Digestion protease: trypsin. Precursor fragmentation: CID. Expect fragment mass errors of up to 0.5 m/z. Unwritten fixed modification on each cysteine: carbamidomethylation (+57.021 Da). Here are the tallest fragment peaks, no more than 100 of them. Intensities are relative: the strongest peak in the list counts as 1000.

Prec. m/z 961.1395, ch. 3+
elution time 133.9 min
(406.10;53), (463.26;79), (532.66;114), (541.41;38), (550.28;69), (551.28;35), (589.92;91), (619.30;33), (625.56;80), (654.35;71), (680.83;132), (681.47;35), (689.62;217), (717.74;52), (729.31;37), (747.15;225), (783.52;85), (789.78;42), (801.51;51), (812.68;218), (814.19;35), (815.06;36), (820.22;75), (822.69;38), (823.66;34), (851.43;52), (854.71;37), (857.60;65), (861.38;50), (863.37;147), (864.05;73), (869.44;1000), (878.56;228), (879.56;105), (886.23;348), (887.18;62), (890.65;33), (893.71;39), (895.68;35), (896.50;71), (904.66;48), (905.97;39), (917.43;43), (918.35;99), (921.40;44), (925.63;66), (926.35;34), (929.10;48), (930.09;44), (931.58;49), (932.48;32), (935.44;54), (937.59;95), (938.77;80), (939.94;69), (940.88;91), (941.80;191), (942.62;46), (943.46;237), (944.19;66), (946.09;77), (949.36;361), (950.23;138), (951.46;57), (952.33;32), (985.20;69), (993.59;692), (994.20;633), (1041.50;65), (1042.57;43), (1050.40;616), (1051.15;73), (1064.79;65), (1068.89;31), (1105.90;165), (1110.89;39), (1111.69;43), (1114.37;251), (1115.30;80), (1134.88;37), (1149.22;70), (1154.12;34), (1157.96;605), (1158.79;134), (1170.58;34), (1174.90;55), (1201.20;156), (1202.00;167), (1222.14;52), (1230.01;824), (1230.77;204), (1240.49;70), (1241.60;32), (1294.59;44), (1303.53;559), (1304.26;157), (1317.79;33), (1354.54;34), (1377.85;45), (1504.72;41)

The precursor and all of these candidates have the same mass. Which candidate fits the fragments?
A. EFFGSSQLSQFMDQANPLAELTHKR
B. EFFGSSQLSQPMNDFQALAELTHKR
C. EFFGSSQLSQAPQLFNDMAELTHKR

Candidate A.

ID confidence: near certain
Peak annotations: y4 at 541.41 | y10(2+) at 589.92 | y11(2+) at 625.56 | y5 at 654.35 | y12-NH3(2+) or y12-H2O(2+) at 680.83 | y12(2+) at 689.62 | y13(2+) at 747.15 | y6 at 783.52 | y14(2+) at 812.68 | y23(3+) at 869.44 | y15(2+) at 886.23 | b8 at 896.50 | y24(3+) at 918.35 | y16-H2O(2+) at 940.88 | y17(2+) at 993.59 | y18(2+) or b19(2+) at 1050.40 | y19(2+) or b20(2+) at 1114.37 | y20(2+) at 1157.96 | y21(2+) at 1201.20 | y22(2+) at 1230.01 | y23(2+) at 1303.53 | y12 at 1377.85 | b13 at 1504.72